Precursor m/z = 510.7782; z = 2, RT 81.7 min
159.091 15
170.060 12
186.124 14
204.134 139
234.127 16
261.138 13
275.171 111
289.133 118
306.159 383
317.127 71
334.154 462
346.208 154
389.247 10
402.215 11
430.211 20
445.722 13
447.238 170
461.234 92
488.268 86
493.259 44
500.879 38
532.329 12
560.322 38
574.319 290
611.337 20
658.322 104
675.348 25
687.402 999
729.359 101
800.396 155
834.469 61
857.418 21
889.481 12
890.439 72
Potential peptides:
1. WFLIDAAGK (high)
PTMs: none
Elemental formula: C50H73N11O12
Monoisotopic mass: 1019.5440 Da
Mass error: -2.1 ppm
Matched intensity: 76%
Residues the ladder does not order: G8-K9
Assigned peaks:
  204.134 y2
  275.171 y3
  346.208 y4
  461.234 y5
  574.319 y6
  687.402 y7
  834.469 y8
  334.154 b2
  447.238 b3
  560.322 b4
  675.348 b5
  186.124 y2-H2O
  306.159 a2
  532.329 a4
  159.091 imm W

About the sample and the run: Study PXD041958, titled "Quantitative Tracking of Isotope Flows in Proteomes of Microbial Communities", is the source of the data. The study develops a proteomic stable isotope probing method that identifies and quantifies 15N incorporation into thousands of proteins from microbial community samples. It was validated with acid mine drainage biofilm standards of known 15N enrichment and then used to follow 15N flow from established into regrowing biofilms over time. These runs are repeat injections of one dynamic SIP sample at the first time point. Chemoautotrophic acid mine drainage biofilms grown in laboratory bioreactors with (15NH4)2SO4 as nitrogen source; whole-cell protein extract digested and analysed by LC-MS/MS on an LTQ Orbitrap Velos with Orbitrap MS2. Sample details: organism: acid mine drainage microbial community; material: biofilm; time: time point 0; setting: laboratory bioreactor, 40 °C, aerobic. The protease here was trypsin. Instrument = LTQ Orbitrap Velos; fragmentation = CID.